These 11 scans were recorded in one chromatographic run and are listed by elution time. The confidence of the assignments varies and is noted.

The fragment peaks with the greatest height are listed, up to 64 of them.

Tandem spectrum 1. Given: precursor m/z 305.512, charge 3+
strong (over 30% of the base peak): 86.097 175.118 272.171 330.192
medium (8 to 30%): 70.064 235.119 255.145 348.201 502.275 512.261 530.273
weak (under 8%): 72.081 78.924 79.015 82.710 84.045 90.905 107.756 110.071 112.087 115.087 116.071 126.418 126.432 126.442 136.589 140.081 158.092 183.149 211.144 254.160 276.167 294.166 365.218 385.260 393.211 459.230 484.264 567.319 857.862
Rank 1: HPLE[Dehydrated]ALPR - probable, 90%
Molecular formula: C42H67N13O10; Intensity explained: 90%; Protein: Uncharacterized protein (SMACR_02671, A0A8S9A356); Neutral mass: 913.514 Da
Explained peaks: 70.064 -> P immonium, 86.097 -> L/I immonium, 110.071 -> H immonium, 112.087 -> R-NH3 immonium, 136.589 -> y2(2+), 158.092 -> y1-NH3, 175.118 -> y1, 183.149 -> int. PL-CO, 211.144 -> int. PL, 235.119 -> b2, 254.160 -> y2-H2O, 255.145 -> y2-NH3, 272.171 -> y2, 330.192 -> b3-H2O, 348.201 -> b3, 385.260 -> y3, 393.211 -> int. PLE[Dehydrated]A, 459.230 -> b4, 502.275 -> a5, 512.261 -> b5-H2O, 530.273 -> b5, 567.319 -> y5

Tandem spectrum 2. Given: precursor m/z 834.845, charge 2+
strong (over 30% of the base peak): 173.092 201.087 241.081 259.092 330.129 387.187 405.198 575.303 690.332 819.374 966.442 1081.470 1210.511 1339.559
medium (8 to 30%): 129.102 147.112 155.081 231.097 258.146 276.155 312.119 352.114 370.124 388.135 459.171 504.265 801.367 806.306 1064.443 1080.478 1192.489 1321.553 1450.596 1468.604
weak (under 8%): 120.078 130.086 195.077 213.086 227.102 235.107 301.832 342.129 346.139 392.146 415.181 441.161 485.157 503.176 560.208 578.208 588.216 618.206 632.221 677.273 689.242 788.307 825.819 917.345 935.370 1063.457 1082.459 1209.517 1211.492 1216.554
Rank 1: AEEEEN[Deamidated]FEDAVEEK - secure, 99%
Molecular formula: C69H101N15O33; Intensity explained: 86%; Protein: Calpain catalytic domain-containing protein (SMACR_04079, A0A8S8ZMG9); Neutral mass: 1667.675 Da
Explained peaks: 120.078 -> F immonium, 129.102 -> y1-H2O, 130.086 -> y1-NH3, 147.112 -> y1, 173.092 -> a2, 201.087 -> b2, 231.097 -> int. EE-CO, 241.081 -> int. EE-H2O, 258.146 -> y2-H2O, 259.092 -> int. EE, 276.155 -> y2, 312.119 -> b3-H2O, 330.129 -> b3, 370.124 -> int. EEE-H2O, 387.187 -> y3-H2O, 388.135 -> int. EEE, 392.146 -> int. EN[Deamidated]F, 405.198 -> y3, 415.181 -> int. EDAV, 441.161 -> b4-H2O, 459.171 -> b4, 504.265 -> y4, 575.303 -> y5, 588.216 -> b5, 690.332 -> y6, 801.367 -> y7-H2O, 819.374 -> y7, 966.442 -> y8, 1063.457 -> y9-H2O, 1064.443 -> y9-NH3, 1081.470 -> y9, 1192.489 -> y10-H2O, 1210.511 -> y10, 1321.553 -> y11-H2O, 1339.559 -> y11, 1450.596 -> y12-H2O, 1468.604 -> y12

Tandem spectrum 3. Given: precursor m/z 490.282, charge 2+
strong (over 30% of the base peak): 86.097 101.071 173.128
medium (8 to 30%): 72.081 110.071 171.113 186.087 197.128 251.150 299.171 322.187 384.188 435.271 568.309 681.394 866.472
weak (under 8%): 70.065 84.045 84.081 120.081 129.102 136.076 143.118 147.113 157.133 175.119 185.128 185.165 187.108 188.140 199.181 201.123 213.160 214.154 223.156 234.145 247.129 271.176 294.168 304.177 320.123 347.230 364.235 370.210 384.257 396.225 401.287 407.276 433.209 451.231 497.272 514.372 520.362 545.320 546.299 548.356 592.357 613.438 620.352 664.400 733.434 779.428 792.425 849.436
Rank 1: LGQIALHID - secure, 99%
Molecular formula: C44H74N12O13; Intensity explained: 66%; Protein: fumarate reductase (NADH) (SMACR_05782, A0A8S8ZKZ3); Neutral mass: 978.549 Da
Explained peaks: 84.045 -> Q-NH3 immonium, 86.097 -> L/I immonium, 101.071 -> Q immonium, 110.071 -> H immonium, 143.118 -> a2, 157.133 -> int. IA-CO, 171.113 -> b2, 185.128 -> int. IA, 186.087 -> int. GQ, 223.156 -> int. LH-CO, 247.129 -> y2, 251.150 -> int. LH, 271.176 -> a3, 299.171 -> b3, 322.187 -> int. ALH, 364.235 -> int. LHI, 370.210 -> int. GQIA, 384.188 -> y3, 396.225 -> y7-H2O(2+), 435.271 -> int. IALH, 497.272 -> y4, 568.309 -> y5, 681.394 -> y6, 733.434 -> b7, 792.425 -> y7-NH3, 866.472 -> y8

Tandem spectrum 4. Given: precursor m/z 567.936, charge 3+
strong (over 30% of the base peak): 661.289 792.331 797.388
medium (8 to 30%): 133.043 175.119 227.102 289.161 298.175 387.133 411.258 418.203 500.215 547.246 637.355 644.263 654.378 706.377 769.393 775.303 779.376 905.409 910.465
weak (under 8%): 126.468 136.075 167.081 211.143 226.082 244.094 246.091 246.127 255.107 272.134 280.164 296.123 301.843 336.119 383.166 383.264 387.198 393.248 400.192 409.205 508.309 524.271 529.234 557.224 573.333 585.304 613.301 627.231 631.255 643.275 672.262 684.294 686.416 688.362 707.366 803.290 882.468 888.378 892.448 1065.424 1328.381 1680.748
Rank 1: LPSLPEC[Carbamidomethyl]LMNEENR - secure, 98%
Molecular formula: C70H116N20O25S2; Intensity explained: 84%; Protein: Uncharacterized protein (SMACR_00508, A0A8S9A3A0); Neutral mass: 1700.786 Da
Explained peaks: 133.043 -> C(cam) immonium, 175.119 -> y1, 211.143 -> b2, 226.082 -> int. NE-H2O, 227.102 -> int. PE, 244.094 -> int. NE, 246.091 -> int. MN, 272.134 -> y2-NH3, 280.164 -> b3-H2O, 289.161 -> y2, 298.175 -> b3, 383.264 -> a4, 387.133 -> int. PEC[Carbamidomethyl], 393.248 -> b4-H2O, 400.192 -> y3-H2O, 411.258 -> b4, 418.203 -> y3, 500.215 -> int. LPEC[Carbamidomethyl], 508.309 -> b5, 524.271 -> int. PSLPE, 529.234 -> y4-H2O, 547.246 -> y4, 631.255 -> int. PEC[Carbamidomethyl]LM, 637.355 -> b6, 643.275 -> y5-H2O, 644.263 -> y5-NH3, 661.289 -> y5, 769.393 -> a7, 775.303 -> y6-NH3, 779.376 -> b7-H2O, 792.331 -> y6, 797.388 -> b7, 882.468 -> a8, 888.378 -> y7-NH3, 892.448 -> b8-H2O, 905.409 -> y7, 910.465 -> b8

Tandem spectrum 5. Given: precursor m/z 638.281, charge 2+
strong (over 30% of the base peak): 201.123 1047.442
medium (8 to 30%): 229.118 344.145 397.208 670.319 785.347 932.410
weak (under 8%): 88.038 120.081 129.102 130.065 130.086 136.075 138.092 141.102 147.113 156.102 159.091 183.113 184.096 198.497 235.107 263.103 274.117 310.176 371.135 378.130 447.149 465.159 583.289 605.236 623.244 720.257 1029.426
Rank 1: DLDFN[Deamidated]SWSYK - secure, 99%
Molecular formula: C59H78N12O20; Intensity explained: 93%; Protein: Leukotriene A-4 hydrolase homolog (SMACR_09169, A0A8S9A0X3); Neutral mass: 1274.547 Da
Explained peaks: 88.038 -> a1, 120.081 -> F immonium, 129.102 -> y1-H2O, 130.086 -> y1-NH3, 136.075 -> Y immonium, 147.113 -> y1, 159.091 -> W immonium, 201.123 -> a2, 229.118 -> b2, 235.107 -> int. DF-CO, 263.103 -> int. DF, 274.117 -> int. SW, 310.176 -> y2, 344.145 -> b3, 378.130 -> int. DFN[Deamidated], 397.208 -> y3, 465.159 -> int. DFN[Deamidated]S, 583.289 -> y4, 670.319 -> y5, 785.347 -> y6, 932.410 -> y7, 1029.426 -> y8-H2O, 1047.442 -> y8

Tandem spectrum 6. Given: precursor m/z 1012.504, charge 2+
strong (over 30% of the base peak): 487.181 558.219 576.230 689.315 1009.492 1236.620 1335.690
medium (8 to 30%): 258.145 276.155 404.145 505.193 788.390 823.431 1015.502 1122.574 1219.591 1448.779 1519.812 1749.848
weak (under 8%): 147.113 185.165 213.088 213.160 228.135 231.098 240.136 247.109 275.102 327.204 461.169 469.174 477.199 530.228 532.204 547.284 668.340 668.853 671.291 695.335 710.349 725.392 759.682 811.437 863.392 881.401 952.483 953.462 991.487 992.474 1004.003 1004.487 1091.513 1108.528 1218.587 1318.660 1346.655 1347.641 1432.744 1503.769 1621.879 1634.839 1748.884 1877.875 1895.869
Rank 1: [Glu->pyro-Glu]-EYETALVNLGELYRDEK - favoured, 75%
Neutral mass: 2022.993 Da
Explained peaks: 147.113 -> y1, 185.165 -> int. LV-CO, 213.088 -> int. ET-H2O, 213.160 -> int. LV, 228.135 -> int. NL, 231.098 -> int. ET, 247.109 -> a2, 258.145 -> y2-H2O, 275.102 -> b2, 276.155 -> y2, 327.204 -> int. LVN, 404.145 -> b3, 477.199 -> a4, 487.181 -> b4-H2O, 505.193 -> b4, 547.284 -> y4, 558.219 -> b5-H2O, 576.230 -> b5, 689.315 -> b6, 710.349 -> y5, 788.390 -> b7, 823.431 -> y6, 952.483 -> y7, 991.487 -> y8-H2O, 992.474 -> y8-NH3, 1009.492 -> y8, 1015.502 -> b9, 1122.574 -> y9, 1219.591 -> y10-NH3, 1236.620 -> y10, 1318.660 -> y11-NH3, 1335.690 -> y11, 1448.779 -> y12, 1519.812 -> y13, 1877.875 -> b16

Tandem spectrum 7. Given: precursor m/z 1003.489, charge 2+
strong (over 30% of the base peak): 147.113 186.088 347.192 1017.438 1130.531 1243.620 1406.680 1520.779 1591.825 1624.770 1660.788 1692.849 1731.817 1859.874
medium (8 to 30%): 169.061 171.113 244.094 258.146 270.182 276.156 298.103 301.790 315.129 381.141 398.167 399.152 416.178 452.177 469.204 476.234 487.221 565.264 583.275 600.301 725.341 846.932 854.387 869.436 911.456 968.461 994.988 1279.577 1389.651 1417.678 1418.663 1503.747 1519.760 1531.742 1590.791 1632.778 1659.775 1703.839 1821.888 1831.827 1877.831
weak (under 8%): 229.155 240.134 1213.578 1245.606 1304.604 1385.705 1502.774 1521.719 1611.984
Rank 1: ANETALYLLYENLEAEK + a sodium ion in place of a proton (+21.982 Da) (site open) - probable, 90%
Protein: K Homology domain-containing protein (SMACR_00067, A0A8S8ZHL5); Neutral mass: 2004.963 Da
Explained peaks: 147.113 -> y1, 169.061 -> b2-NH3, 186.088 -> b2, 244.094 -> int. NE, 258.146 -> y2-H2O, 276.156 -> y2, 298.103 -> b3-NH3, 315.129 -> b3, 347.192 -> y3, 398.167 -> b4-H2O, 399.152 -> b4-NH3, 416.178 -> b4, 469.204 -> b5-H2O, 476.234 -> y4, 487.221 -> b5, 583.275 -> b6-NH3, 600.301 -> b6, 854.387 -> y7, 994.988 -> precursor-NH3(2+), 1017.438 -> y8, 1130.531 -> y9, 1243.620 -> y10, 1389.651 -> y11-NH3, 1406.680 -> y11, 1417.678 -> b12, 1519.760 -> y12, 1590.791 -> y13, 1659.775 -> b14, 1859.874 -> b16

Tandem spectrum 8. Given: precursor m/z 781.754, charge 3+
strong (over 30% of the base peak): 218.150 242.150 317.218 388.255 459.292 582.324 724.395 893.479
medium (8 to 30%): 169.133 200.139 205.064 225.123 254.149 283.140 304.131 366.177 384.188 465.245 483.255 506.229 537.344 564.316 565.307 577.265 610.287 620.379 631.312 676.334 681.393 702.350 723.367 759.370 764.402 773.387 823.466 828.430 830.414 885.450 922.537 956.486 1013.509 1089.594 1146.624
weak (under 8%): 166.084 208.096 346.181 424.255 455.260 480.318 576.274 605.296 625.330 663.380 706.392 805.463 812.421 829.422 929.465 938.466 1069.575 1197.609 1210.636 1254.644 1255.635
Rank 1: IQPGQTVVVM[Oxidation]GAGPVGLLC[Trioxidation]AAVAK - probable, 90%
Molecular formula: C101H175N27O32S2; Intensity explained: 68%; Protein: L-arabinitol 4-dehydrogenase (SMACR_01577, A0A8S9A1I1); Neutral mass: 2342.240 Da
Explained peaks: 200.139 -> y2-H2O, 205.064 -> int. M[Oxidation]G, 218.150 -> y2, 225.123 -> b2-NH3, 242.150 -> b2, 254.149 -> int. GPV, 283.140 -> int. QPG, 304.131 -> int. VM[Oxidation]G, 317.218 -> y3, 346.181 -> int. VVM[Oxidation], 384.188 -> int. PGQT, 388.255 -> y4, 459.292 -> y5, 480.318 -> int. PVGLL, 483.255 -> int. PGQTV, 565.307 -> y12-NH3(2+), 582.324 -> int. PGQTVV, 610.287 -> y6, 625.330 -> b6, 631.312 -> int. PVGLLC[Trioxidation], 706.392 -> b7-H2O, 723.367 -> y7, 724.395 -> b7, 805.463 -> b8-H2O, 823.466 -> b8, 893.479 -> y9, 922.537 -> b9, 1069.575 -> b10, 1089.594 -> y11, 1146.624 -> y12, 1254.644 -> b13

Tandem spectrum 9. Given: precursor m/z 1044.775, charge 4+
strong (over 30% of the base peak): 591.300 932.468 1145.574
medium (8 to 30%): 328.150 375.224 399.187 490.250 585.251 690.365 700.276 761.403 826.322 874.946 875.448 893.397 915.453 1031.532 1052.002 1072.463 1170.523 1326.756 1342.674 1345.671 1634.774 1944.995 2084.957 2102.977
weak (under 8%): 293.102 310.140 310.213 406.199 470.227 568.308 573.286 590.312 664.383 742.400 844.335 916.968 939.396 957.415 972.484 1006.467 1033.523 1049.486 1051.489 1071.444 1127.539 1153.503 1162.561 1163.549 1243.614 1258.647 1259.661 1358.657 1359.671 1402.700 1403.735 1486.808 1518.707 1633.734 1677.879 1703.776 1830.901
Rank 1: LASQSVGVDEKEVYELLTIPTEAADDGSLNVGNAVTN[Deamidated]DLK - probable, 90%
Molecular formula: C179H291N45O69; Intensity explained: 66%; Protein: Thioredoxin-like fold domain-containing protein (SMACR_05813, A0A8S8ZGF2); Neutral mass: 4175.071 Da
Explained peaks: 310.140 -> int. PTE-H2O, 328.150 -> int. PTE, 375.224 -> y3, 399.187 -> int. PTEA, 470.227 -> b5-NH3, 490.250 -> y4, 568.308 -> b6-H2O, 573.286 -> y11(2+), 585.251 -> int. PTEAAD, 591.300 -> y5, 690.365 -> y6, 742.400 -> b8, 761.403 -> y7, 875.448 -> y8, 915.453 -> y9-NH3, 932.468 -> y9, 972.484 -> b18-H2O(2+), 1031.532 -> y10, 1051.489 -> y21(2+), 1145.574 -> y11, 1243.614 -> b12, 1258.647 -> y12, 1342.674 -> b13, 1345.671 -> y13, 1402.700 -> y14, 1634.774 -> b15, 1703.776 -> y17, 1944.995 -> b18-NH3, 2084.957 -> y21-NH3

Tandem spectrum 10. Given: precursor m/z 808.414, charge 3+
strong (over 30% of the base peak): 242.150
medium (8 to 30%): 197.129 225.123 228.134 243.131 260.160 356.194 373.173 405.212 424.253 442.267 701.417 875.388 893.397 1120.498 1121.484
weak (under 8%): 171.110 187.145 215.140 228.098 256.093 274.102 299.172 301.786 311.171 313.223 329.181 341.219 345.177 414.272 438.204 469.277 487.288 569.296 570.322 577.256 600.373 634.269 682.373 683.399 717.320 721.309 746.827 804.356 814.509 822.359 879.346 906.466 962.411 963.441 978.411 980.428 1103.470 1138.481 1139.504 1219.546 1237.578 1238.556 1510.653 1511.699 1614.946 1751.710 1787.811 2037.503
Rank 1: IQYGDGSTASGTVGTDVITLGGLQI - secure, 99%
Molecular formula: C104H171N27O39; Intensity explained: 77%; Protein: Peptidase A1 domain-containing protein (SMACR_07843, A0A8S8ZLD4); Neutral mass: 2422.220 Da
Explained peaks: 187.145 -> int. IT-CO, 197.129 -> int. IT-H2O, 215.140 -> int. IT, 225.123 -> b2-NH3, 228.134 -> int. LGG, 242.150 -> b2, 243.131 -> y2-NH3, 256.093 -> int. GTD-H2O, 260.160 -> y2, 274.102 -> int. GTD, 299.172 -> int. GLQ, 329.181 -> int. TLGG, 341.219 -> int. LGGL, 345.177 -> int. SGTV, 356.194 -> int. GGLQ, 373.173 -> int. VGTD, 405.212 -> b3, 487.288 -> y5, 577.256 -> b5, 600.373 -> y6, 683.399 -> y7-H2O, 701.417 -> y7, 721.309 -> b7, 804.356 -> b8-H2O, 814.509 -> y8, 822.359 -> b8, 875.388 -> b9-H2O, 893.397 -> b9, 962.411 -> b10-H2O, 980.428 -> b10, 1120.498 -> b12-H2O, 1121.484 -> b12-NH3, 1138.481 -> b12, 1219.546 -> b13-H2O, 1237.578 -> b13, 1510.653 -> b16

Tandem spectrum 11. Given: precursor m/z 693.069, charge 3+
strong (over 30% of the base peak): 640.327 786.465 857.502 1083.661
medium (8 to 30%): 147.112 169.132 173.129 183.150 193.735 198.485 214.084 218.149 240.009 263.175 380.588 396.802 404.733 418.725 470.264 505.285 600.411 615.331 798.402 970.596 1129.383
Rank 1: ASPISDLNPVLLAADAVLVAK - probable, 90%
Molecular formula: C94H161N23O29; Intensity explained: 63%; Protein: xanthine dehydrogenase (SMACR_04084, A0A8S8ZLZ7); Neutral mass: 2076.185 Da
Explained peaks: 147.112 -> y1, 218.149 -> y2, 600.411 -> y6, 640.327 -> int. PISDLN, 786.465 -> y8, 798.402 -> b8, 857.502 -> y9, 970.596 -> y10, 1083.661 -> y11

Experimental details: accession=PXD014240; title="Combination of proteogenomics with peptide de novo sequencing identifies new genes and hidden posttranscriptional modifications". The biological source of the sample is Sordaria macrospora. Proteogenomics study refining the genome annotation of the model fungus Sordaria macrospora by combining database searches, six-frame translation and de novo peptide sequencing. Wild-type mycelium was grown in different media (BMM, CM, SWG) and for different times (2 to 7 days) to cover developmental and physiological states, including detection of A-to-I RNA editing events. Digest: trypsin.